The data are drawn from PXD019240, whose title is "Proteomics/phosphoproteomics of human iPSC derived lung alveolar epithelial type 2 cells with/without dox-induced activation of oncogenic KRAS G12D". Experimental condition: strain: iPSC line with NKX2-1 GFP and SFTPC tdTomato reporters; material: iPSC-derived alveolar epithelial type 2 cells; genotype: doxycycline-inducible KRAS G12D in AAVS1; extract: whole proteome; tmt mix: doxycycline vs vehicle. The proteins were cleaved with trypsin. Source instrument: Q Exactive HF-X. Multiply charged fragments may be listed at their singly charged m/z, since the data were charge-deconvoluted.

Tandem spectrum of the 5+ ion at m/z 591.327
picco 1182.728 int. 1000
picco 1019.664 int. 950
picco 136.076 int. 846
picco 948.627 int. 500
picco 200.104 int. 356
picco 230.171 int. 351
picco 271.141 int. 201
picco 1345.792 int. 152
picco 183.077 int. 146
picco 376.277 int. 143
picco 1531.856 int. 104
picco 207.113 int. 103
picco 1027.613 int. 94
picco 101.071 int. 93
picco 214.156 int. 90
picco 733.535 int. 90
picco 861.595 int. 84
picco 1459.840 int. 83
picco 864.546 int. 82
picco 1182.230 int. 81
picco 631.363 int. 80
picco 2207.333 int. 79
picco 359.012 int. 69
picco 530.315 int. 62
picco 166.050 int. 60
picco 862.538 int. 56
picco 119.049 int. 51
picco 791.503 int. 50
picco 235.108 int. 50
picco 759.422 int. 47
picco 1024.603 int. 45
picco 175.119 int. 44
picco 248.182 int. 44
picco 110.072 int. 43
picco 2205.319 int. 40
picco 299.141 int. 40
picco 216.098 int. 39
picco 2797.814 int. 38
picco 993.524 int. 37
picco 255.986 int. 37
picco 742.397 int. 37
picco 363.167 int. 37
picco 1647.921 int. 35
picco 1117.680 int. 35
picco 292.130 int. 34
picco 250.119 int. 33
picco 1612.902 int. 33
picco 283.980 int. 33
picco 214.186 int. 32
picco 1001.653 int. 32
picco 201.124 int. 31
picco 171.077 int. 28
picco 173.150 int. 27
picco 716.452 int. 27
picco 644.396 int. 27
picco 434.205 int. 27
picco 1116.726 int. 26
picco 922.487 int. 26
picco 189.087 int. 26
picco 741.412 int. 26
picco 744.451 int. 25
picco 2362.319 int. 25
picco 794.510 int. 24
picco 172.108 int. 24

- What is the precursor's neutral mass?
  M = (m/z − 1.00728) × 5 = 2951.599 Da.

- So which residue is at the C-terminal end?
  That is lysine (K).

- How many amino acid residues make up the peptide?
  A total of 20 residues.

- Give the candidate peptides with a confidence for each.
  AQAYQTGK(tmt)DISTNYYASQK(tmt)K(tmt) (99%)

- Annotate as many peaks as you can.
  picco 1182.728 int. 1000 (y6+)
picco 1019.664 int. 950 (y5+)
picco 136.076 int. 846 (Y immonium)
picco 948.627 int. 500 (y4+)
picco 200.104 int. 356 (b2+)
picco 230.171 int. 351 (intact tag)
picco 271.141 int. 201 (b3+)
picco 1345.792 int. 152 (y7+)
picco 183.077 int. 146 (b2-NH3+)
picco 376.277 int. 143 (y1+)
picco 1531.856 int. 104 (?)
picco 207.113 int. 103 (internal-AY-CO)
picco 1027.613 int. 94 (?)
picco 101.071 int. 93 (Q immonium)
picco 214.156 int. 90 (?)
picco 733.535 int. 90 (y2+)
picco 861.595 int. 84 (y3+)
picco 1459.840 int. 83 (y8+)
picco 864.546 int. 82 (?)
picco 1182.230 int. 81 (?)
picco 631.363 int. 80 (internal-TGK(tmt)D)
picco 2207.333 int. 79 (?)
picco 359.012 int. 69 (?)
picco 530.315 int. 62 (internal-GK(tmt)D)
picco 166.050 int. 60 (?)
picco 862.538 int. 56 (?)
picco 119.049 int. 51 (?)
picco 791.503 int. 50 (?)
picco 235.108 int. 50 (internal-AY)
picco 759.422 int. 47 (?)
picco 1024.603 int. 45 (?)
picco 175.119 int. 44 (?)
picco 248.182 int. 44 (?)
picco 110.072 int. 43 (?)
picco 2205.319 int. 40 (?)
picco 299.141 int. 40 (?)
picco 216.098 int. 39 (internal-TN)
picco 2797.814 int. 38 (?)
picco 993.524 int. 37 (?)
picco 255.986 int. 37 (?)
picco 742.397 int. 37 (?)
picco 363.167 int. 37 (internal-QAY)
picco 1647.921 int. 35 (y10+)
picco 1117.680 int. 35 (?)
picco 292.130 int. 34 (internal-YQ)
picco 250.119 int. 33 (?)
picco 1612.902 int. 33 (?)
picco 283.980 int. 33 (?)
picco 214.186 int. 32 (?)
picco 1001.653 int. 32 (y5-H2O+)
picco 201.124 int. 31 (internal-IS)
picco 171.077 int. 28 (internal-ST-H2O)
picco 173.150 int. 27 (?)
picco 716.452 int. 27 (?)
picco 644.396 int. 27 (internal-QTGK(tmt))
picco 434.205 int. 27 (b4+)
picco 1116.726 int. 26 (?)
picco 922.487 int. 26 (?)
picco 189.087 int. 26 (internal-ST)
picco 741.412 int. 26 (?)
picco 744.451 int. 25 (?)
picco 2362.319 int. 25 (?)
picco 794.510 int. 24 (?)
picco 172.108 int. 24 (a2+)

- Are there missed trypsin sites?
  After K8 and K19; 2 in total.

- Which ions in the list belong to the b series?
  b2, b3 and b4.